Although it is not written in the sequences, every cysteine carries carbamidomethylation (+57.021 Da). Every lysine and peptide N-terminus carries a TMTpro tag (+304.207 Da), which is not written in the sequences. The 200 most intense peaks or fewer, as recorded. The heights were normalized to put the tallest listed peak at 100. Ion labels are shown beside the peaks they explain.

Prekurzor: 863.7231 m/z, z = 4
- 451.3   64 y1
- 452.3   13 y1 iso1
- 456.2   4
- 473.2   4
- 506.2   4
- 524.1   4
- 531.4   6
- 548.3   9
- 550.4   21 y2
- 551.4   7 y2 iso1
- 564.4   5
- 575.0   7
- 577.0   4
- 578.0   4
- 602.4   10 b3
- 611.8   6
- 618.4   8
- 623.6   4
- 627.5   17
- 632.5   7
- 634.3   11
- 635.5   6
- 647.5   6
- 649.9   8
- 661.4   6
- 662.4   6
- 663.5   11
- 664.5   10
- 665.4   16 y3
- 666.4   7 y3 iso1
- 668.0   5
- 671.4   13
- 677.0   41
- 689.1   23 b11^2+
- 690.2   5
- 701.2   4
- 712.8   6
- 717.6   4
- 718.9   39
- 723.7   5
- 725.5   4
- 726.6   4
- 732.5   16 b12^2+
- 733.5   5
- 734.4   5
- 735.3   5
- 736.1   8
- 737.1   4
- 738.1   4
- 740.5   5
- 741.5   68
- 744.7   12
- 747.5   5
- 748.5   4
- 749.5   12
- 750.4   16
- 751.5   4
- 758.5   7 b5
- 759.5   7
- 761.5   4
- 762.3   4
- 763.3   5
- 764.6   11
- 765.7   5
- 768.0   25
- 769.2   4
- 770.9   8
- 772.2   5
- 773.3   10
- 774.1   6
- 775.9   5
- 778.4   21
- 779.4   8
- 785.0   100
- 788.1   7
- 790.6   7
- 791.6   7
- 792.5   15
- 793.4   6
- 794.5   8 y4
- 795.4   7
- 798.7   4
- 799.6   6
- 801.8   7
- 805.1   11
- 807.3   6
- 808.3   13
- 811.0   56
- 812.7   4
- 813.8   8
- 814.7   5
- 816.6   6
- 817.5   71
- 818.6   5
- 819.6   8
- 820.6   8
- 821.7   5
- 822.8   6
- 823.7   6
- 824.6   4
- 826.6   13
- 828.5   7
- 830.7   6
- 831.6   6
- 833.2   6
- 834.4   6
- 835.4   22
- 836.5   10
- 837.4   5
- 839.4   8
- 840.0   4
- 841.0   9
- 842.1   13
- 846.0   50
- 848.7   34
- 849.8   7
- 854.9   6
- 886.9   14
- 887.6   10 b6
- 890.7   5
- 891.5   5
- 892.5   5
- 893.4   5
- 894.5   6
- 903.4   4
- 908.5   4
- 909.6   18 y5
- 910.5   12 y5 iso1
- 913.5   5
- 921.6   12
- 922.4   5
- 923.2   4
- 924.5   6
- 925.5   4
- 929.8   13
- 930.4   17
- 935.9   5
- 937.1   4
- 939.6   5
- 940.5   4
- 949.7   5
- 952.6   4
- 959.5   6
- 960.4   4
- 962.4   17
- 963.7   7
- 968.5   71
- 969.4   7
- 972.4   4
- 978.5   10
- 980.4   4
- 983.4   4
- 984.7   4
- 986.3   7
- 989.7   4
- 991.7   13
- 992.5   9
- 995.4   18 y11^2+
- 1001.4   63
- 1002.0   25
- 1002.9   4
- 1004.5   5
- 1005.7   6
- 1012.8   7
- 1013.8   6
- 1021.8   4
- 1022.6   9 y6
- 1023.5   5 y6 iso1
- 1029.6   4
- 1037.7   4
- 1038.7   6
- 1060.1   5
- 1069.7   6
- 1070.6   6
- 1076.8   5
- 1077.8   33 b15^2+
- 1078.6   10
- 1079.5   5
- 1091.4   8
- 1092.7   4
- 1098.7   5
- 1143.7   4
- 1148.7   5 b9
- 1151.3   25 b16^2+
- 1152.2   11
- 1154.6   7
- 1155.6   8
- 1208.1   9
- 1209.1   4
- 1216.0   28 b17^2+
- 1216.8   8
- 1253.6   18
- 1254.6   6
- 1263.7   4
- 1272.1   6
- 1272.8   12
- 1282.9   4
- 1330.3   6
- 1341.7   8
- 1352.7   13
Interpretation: LAIGVEGGFDLSEEKFELDEDVK
Confidence: secure, 99%
Next best: nothing close
PTMs: only the fixed ones; Elemental formula: C137[13C]21H250N28[15N]6O50; Calculated mass: 3450.8592 Da; Explained intensity: 16%; Bond coverage: 14 of 22; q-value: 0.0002

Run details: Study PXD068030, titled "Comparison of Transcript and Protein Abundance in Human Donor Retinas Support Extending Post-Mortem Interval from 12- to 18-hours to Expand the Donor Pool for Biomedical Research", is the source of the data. The biological material was derived from Homo sapiens. Sample details: material: retina (macular punch inferior to fovea); mixed in multiplex: post-mortem interval 12 h and 18 h, 7 donors; fraction: high pH fraction 27% acetonitrile. Protease used: trypsin. Mass spectrometer Orbitrap Eclipse, fragmentation CID. Fragments were measured at unit resolution, so match them within 0.5 m/z.